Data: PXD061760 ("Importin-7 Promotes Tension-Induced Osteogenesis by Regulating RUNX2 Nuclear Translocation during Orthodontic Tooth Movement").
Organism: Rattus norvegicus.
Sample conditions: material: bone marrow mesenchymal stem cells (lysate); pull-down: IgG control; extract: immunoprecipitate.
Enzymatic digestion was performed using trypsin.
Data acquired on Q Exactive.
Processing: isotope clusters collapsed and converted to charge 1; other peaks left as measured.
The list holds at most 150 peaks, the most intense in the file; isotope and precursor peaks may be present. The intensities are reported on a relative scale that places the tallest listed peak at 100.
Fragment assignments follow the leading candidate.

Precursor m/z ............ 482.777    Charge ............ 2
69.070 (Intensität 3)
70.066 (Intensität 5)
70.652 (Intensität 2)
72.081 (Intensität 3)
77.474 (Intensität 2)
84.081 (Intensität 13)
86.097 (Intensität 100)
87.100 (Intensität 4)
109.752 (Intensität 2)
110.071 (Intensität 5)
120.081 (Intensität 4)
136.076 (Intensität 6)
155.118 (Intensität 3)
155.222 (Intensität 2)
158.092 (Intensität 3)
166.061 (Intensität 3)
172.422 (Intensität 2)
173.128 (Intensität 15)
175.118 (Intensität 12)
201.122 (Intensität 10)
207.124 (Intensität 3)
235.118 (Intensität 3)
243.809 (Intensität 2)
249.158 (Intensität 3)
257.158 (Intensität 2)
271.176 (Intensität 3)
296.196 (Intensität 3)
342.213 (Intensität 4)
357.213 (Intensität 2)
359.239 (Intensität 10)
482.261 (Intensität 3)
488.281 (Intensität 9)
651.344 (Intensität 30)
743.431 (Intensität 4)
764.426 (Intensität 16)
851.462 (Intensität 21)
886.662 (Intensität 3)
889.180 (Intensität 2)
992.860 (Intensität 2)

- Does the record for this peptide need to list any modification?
  No modification to report.

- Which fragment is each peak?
  * 86.097 = imm L/I
* 651.344 = y5
* 851.462 = y7
* 764.426 = y6
* 173.128 = a2
* 175.118 = y1
* 201.122 = b2
* 359.239 = y3
* 488.281 = y4
* 136.076 = imm Y
* 87.100 = imm L/I isotope
* 342.213 = y3-NH3
* 271.176 = y2-NH3
* 158.092 = y1-NH3
* 296.196 = b3-H2O

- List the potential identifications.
  LSIYEALR (confidence 99%)

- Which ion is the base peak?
  m/z 86.097 is identified as imm L/I, representing the immonium ion of leucine or isoleucine.

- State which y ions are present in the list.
  y1, y3, y4, y5, y6 and y7.

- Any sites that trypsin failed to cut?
  Missed cleavages: none.

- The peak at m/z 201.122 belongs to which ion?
  m/z 201.122 is labelled b2, which refers to the first 2 residues (LS), charge 1+.